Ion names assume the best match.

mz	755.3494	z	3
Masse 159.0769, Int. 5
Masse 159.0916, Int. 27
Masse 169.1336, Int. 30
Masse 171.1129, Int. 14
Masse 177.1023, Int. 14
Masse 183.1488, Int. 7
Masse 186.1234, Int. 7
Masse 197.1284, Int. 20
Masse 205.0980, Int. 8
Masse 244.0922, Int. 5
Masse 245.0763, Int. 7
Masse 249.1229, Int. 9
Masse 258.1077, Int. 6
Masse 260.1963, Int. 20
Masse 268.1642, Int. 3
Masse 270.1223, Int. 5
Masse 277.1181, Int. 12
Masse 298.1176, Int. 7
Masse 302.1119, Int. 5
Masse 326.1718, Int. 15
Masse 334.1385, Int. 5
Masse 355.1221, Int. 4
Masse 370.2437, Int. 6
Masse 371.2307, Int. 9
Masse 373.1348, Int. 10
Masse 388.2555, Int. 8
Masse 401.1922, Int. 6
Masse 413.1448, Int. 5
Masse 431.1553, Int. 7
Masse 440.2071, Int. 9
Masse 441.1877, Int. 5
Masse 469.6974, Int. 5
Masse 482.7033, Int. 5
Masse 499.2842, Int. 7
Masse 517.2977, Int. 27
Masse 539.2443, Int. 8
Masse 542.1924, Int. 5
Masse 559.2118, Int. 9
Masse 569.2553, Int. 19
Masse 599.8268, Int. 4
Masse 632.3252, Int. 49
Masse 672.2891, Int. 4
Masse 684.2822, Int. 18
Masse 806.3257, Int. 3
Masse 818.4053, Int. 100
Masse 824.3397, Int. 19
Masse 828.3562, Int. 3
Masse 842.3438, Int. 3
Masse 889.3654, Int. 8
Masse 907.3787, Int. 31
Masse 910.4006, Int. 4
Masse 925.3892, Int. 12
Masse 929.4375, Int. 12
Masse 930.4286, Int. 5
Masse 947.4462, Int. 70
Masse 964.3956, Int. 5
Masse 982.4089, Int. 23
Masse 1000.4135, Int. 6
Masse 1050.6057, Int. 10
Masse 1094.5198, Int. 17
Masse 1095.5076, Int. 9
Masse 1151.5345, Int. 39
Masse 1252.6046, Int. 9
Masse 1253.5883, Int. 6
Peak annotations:
| m/z | ion |
|---|---|
| 260.1963 | y2 +LK |
| 388.2555 | y3 +Q |
| 517.2977 | y4 +E |
| 632.3252 | y5 +D |
| 818.4053 | y6 +W |
| 947.4462 | y7 +E |
| 1094.5198 | y8 +F |
| 1151.5345 | y9 +G |
| 171.1129 | b2 +AV |
| 268.1642 | b3 +P |
| 370.2437 | y3-H2O |
| 371.2307 | y3-NH3 |
| 499.2842 | y4-H2O |
| 401.1922 | y6-NH3(2+) |
| 929.4375 | y7-H2O |
| 930.4286 | y7-NH3 |
| 539.2443 | y8-NH3(2+) |
| 159.0769 | int GT |
| 169.1336 | int VP-CO |
| 177.1023 | int GF-CO |
| 197.1284 | int VP |
| 205.0980 | int GF |
| 244.0922 | int EN |
| 245.0763 | int ED |
| 249.1229 | int FE-CO |
| 258.1077 | int EQ |
| 277.1181 | int FE |
| 302.1119 | int WD |
| 326.1718 | int PVE |
| 334.1385 | int GFE |
| 355.1221 | int ENE-H2O |
| 373.1348 | int ENE |
| 413.1448 | int EWD-H2O |
| 431.1553 | int EWD |
| 559.2118 | int WDEQ |
| 569.2553 | int PVENE |
| 684.2822 | int PVENED |
| 159.0916 | imm. W |
Peptide: AVPVENEDGTTGFEWDEQLK (firm)
Mods: none; Precursor mass error: -0.8 ppm; Intensity explained: 75%; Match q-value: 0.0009; From protein: Acetyltransferase component of pyruvate dehydrogenase complex (BJF96_g5500, A0A366Q4P0); Protein positions: 405-424; Neutral mass: 2263.026 Da; Cleavage: one end was not made by the enzyme

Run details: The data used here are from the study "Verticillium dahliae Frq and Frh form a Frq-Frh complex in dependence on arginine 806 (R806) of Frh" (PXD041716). This one is from Verticillium dahliae JR2. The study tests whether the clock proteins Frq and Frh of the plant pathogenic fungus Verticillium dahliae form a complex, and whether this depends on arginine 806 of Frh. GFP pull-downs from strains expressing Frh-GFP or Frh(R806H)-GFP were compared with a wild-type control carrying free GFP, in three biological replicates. Sample details: strain: JR2; material: mycelium; medium: simulated xylem medium; time: 2 days; extract: GFP pull-down eluate. Proteolysis was carried out with trypsin. Spectrometer: Q Exactive HF. These are deconvoluted peaks, so an ion of higher charge, the precursor included, can appear at its 1+ m/z.